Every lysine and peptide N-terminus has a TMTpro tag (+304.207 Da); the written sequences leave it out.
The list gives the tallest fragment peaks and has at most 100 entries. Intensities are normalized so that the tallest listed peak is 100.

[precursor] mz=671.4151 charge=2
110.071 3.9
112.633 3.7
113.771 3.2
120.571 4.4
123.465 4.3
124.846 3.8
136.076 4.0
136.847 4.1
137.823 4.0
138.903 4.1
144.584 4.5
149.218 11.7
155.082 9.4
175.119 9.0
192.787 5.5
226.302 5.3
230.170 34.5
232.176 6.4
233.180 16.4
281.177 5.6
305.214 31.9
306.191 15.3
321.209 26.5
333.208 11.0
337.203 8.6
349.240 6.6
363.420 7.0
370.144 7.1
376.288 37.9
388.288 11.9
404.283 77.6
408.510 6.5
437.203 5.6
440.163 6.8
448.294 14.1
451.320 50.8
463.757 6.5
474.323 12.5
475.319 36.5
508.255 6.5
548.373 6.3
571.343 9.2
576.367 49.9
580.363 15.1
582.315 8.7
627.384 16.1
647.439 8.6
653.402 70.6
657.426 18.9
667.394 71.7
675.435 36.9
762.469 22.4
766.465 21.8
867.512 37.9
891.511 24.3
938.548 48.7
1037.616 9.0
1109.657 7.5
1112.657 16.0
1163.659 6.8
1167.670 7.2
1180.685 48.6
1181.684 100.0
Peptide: VATVSEK
Match probability: 99%
Error: -0.3 ppm
Cleavages seen: 6 of 6
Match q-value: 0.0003
From protein: CAP-Gly domain-containing linker protein 1 (Clip1, Q922J3)
Position in protein: 456-462
Protein's organism: Mus musculus
Peak assignments: 451.320 [y1], 580.363 [y2], 667.394 [y3], 766.465 [y4], 867.512 [y5], 938.548 [y6], 404.283 [b1], 475.319 [b2], 576.367 [b3], 675.435 [b4], 762.469 [b5], 891.511 [b6], 657.426 [b4-H2O], 376.288 [a1], 548.373 [a3], 647.439 [a4], 305.214 [cleaved tag]

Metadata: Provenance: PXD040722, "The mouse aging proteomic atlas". Sample: Mus musculus. Conditions of this sample: strain: C57BL/6J; genotype: wild type; mixed in run: ages 6, 15, 24 and 30 months. The digesting enzyme was trypsin. Data acquired on Orbitrap Fusion Lumos.